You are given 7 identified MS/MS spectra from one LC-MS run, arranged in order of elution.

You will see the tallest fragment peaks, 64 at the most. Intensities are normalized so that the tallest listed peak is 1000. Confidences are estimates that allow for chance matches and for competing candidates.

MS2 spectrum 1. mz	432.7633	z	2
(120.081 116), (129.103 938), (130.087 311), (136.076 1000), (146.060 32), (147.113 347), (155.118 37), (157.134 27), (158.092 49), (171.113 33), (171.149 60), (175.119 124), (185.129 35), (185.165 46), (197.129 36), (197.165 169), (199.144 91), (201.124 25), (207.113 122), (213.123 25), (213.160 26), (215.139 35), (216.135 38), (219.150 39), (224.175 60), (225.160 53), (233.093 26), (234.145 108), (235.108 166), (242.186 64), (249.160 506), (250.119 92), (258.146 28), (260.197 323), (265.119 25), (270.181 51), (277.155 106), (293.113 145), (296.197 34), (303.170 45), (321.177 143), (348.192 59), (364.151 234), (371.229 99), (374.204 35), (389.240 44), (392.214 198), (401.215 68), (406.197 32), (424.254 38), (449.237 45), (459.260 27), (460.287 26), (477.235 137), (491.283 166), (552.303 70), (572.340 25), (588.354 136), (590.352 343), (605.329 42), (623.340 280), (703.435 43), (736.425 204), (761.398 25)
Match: KLAYEIK [very high]
Theoretical neutral mass: 863.5117 Da
Precursor mass error: +0.5 ppm
Bond coverage: 6 of 6
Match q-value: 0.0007
Order not fixed by the main ion series: none
Peak identities:
  129.103 y1-H2O
  130.087 y1-NH3
  136.076 imm Y
  147.113 y1
  224.175 b2-H2O
  225.160 b2-NH3
  242.186 b2
  260.197 y2
  296.197 b3-NH3
  303.170 b5²⁺
  348.192 int. LAY
  364.151 int. AYE
  371.229 y3-H2O
  389.240 y3
  406.197 int. YEI
  424.254 precursor-NH3²⁺
  459.260 b4-NH3
  477.235 int. LAYE
  552.303 y4
  605.329 b5
  623.340 y5
  736.425 y6

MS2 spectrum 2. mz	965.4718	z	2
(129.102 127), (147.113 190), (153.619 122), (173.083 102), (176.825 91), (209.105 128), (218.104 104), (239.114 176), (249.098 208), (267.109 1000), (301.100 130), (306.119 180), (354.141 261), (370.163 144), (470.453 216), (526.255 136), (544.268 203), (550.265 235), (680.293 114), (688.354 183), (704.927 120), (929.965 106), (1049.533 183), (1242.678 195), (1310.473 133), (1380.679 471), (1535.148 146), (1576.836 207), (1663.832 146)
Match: HESPVPYADFVTTTTHK [high]
Theoretical neutral mass: 1928.9268 Da
Precursor mass error: +1.1 ppm
Bond coverage: 5 of 16
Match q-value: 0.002
Order not fixed by the main ion series: H1-E2, P4-V5, P6-A8, D9-H16
Peak identities:
  129.102 y1-H2O
  147.113 y1
  239.114 a2
  249.098 b2-H2O
  267.109 b2
  354.141 b3
  550.265 b5
  1049.533 y9
  1380.679 y12
  1663.832 y15

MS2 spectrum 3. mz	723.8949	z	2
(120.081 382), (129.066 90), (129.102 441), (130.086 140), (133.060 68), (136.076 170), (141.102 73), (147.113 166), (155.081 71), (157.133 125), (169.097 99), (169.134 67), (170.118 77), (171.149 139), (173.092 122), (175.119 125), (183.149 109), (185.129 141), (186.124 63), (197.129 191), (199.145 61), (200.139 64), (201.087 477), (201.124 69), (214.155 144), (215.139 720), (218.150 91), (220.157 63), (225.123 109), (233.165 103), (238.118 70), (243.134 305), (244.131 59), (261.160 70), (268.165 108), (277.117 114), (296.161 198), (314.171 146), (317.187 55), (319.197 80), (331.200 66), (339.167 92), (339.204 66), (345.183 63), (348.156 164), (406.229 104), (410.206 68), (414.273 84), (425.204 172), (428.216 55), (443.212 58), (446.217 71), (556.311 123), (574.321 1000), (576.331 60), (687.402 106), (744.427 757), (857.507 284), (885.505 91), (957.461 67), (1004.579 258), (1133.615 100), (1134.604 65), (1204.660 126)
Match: EIAEFLGLPASTAK [very high]
Theoretical neutral mass: 1445.7766 Da
Precursor mass error: -0.9 ppm
Bond coverage: 11 of 13
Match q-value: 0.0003
Order not fixed by the main ion series: E1-I2, P9-A10
Peak identities:
  120.081 imm F
  129.102 y1-H2O
  130.086 y1-NH3
  141.102 int. PA-CO
  147.113 y1
  155.081 int. TA-H2O
  157.133 int. IA-CO
  169.097 int. PA
  173.092 int. TA
  185.129 int. IA
  200.139 y2-H2O
  201.087 int. AE
  201.124 y2-NH3
  215.139 a2
  218.150 y2
  225.123 b2-H2O
  233.165 int. FL-CO
  243.134 b2
  261.160 int. FL
  268.165 int. GLP
  277.117 int. EF
  296.161 b3-H2O
  314.171 b3
  319.197 y3
  339.204 int. GLPA
  348.156 int. AEF
  406.229 y4
  425.204 b4-H2O
  428.216 int. PASTA
  443.212 b4
  556.311 y6-H2O
  574.321 y6
  687.402 y7
  744.427 y8
  857.507 y9
  1004.579 y10
  1133.615 y11
  1204.660 y12

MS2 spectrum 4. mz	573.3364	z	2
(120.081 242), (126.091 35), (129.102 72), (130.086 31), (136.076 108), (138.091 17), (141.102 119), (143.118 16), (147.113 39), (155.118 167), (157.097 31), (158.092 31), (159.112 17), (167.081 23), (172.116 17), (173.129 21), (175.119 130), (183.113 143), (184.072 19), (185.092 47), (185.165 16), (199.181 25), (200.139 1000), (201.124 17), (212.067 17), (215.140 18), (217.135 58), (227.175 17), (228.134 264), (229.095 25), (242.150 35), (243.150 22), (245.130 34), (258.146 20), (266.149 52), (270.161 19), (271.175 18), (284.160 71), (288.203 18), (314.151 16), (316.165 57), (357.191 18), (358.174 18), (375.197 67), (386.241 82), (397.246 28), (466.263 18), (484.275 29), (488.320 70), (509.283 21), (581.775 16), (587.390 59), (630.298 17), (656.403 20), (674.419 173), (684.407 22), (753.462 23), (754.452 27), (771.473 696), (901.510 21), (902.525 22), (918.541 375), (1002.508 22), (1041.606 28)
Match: NIFPSVLSIR [very high]
Theoretical neutral mass: 1144.6604 Da
Precursor mass error: -1.9 ppm
Bond coverage: 7 of 9
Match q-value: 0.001
Order not fixed by the main ion series: N1-I2, L7-S8
Peak identities:
  120.081 imm F
  157.097 int. PS-CO
  158.092 y1-NH3
  167.081 int. PS-H2O
  173.129 int. LS-CO
  175.119 y1
  183.113 int. LS-H2O
  185.092 int. PS
  200.139 a2
  201.124 int. LS
  217.135 int. FP-CO
  228.134 b2
  245.130 int. FP
  266.149 int. PSV-H2O
  271.175 y2-NH3
  284.160 int. PSV
  288.203 y2
  357.191 b3-H2O
  358.174 b3-NH3
  386.241 y7²⁺
  397.246 int. PSVL
  484.275 int. PSVLS
  488.320 y4
  587.390 y5
  656.403 y6-H2O
  674.419 y6
  753.462 y7-H2O
  754.452 y7-NH3
  771.473 y7
  901.510 y8-NH3
  918.541 y8

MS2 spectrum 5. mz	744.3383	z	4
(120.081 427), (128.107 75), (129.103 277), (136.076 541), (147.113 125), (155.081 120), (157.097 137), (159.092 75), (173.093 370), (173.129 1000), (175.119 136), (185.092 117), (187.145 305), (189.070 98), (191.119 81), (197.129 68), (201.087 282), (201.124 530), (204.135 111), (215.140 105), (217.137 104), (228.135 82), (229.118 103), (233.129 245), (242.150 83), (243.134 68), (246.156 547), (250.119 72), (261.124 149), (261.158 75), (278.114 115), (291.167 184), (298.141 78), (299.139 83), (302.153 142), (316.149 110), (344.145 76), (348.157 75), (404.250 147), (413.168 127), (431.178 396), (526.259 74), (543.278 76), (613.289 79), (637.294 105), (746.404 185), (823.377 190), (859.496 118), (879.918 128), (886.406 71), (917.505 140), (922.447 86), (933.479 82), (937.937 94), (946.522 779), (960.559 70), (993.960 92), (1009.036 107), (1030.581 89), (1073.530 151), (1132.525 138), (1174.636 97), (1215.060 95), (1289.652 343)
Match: AESPYYNYIDEEGREHVVWFEDAR [high]
Theoretical neutral mass: 2973.3206 Da
Precursor mass error: +1.2 ppm
Bond coverage: 9 of 23
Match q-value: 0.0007
Order not fixed by the main ion series: A1-E2, S3-Y6, N7-Y8, I9-D10, E11-V17, F20-D22
Peak identities:
  120.081 imm F
  136.076 imm Y
  159.092 imm W
  173.093 a2
  175.119 y1
  201.087 b2
  246.156 y2
  348.157 int. SPY
  637.294 y5
  823.377 y6
  879.918 y14²⁺
  922.447 y7
  993.960 y16²⁺
  1132.525 y18²⁺

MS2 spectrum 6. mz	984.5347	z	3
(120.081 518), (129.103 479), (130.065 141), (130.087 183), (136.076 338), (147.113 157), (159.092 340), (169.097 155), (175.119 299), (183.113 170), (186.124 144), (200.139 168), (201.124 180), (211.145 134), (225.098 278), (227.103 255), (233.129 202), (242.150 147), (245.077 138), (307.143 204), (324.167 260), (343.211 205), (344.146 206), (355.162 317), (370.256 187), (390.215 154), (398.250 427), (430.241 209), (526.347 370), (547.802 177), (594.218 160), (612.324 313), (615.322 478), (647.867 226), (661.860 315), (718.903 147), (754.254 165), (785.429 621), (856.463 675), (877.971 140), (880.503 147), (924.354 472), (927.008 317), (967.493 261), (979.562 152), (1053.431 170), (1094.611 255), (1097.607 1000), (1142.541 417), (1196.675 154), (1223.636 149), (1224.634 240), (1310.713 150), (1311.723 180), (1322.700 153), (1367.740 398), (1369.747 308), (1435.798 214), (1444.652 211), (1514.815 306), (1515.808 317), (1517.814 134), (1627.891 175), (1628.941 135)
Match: RAGIKPEQVDEVIFGNVIQAGVGQSLAR [high]
Theoretical neutral mass: 2950.5989 Da
Precursor mass error: -5.6 ppm
Bond coverage: 11 of 27
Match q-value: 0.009
Order not fixed by the main ion series: R1-I4, P6-Q8, G15-V17, I18-A27
Peak identities:
  120.081 imm F
  175.119 y1
  242.150 int. AGI
  344.146 int. VDE
  355.162 int. PEQ
  370.256 a4
  398.250 b4
  526.347 b5
  547.802 b10²⁺
  612.324 b11²⁺
  647.867 y13-H2O²⁺
  661.860 b12²⁺
  856.463 y17-NH3²⁺
  880.503 b8
  927.008 b17²⁺
  979.562 b9
  1094.611 b10
  1223.636 b11
  1322.700 b12
  1369.747 y14
  1435.798 b13

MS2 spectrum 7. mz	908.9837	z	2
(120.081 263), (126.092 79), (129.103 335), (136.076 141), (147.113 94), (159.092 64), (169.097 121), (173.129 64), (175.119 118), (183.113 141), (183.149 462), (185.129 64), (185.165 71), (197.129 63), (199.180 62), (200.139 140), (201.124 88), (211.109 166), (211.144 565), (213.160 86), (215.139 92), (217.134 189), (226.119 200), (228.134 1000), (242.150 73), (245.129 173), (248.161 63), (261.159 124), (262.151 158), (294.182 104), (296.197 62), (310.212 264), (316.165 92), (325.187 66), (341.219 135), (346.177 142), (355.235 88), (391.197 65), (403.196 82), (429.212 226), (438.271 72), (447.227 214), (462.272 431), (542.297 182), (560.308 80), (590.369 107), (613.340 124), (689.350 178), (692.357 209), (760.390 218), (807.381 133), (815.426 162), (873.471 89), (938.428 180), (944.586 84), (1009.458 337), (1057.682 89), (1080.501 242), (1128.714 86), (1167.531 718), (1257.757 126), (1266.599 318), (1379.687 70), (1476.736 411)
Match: LNIPLVSAAMDTVTESR [high]
Theoretical neutral mass: 1815.9400 Da
Precursor mass error: +7.0 ppm
Bond coverage: 13 of 16
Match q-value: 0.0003
Order not fixed by the main ion series: L1-N2, T12-T14
Peak identities:
  173.129 int. TV-CO
  175.119 y1
  183.113 int. TV-H2O
  183.149 int. IP-CO
  185.165 int. LV-CO
  200.139 a2
  201.124 int. TV
  211.109 b2-NH3
  211.144 int. IP
  213.160 int. LV
  228.134 b2
  262.151 y2
  310.212 int. PLV
  325.187 int. NIP
  341.219 b3
  391.197 y3
  438.271 b4
  692.357 y6
  807.381 y7
  938.428 y8
  1009.458 y9
  1080.501 y10
  1167.531 y11
  1266.599 y12
  1379.687 y13
  1476.736 y14

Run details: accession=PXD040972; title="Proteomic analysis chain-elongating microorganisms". The sample: organism: Clostridium kluyveri-dominated enrichment culture; material: cell pellet; medium: mineral medium. Cleaved with trypsin. Which instrument and fragmentation? Q Exactive and HCD.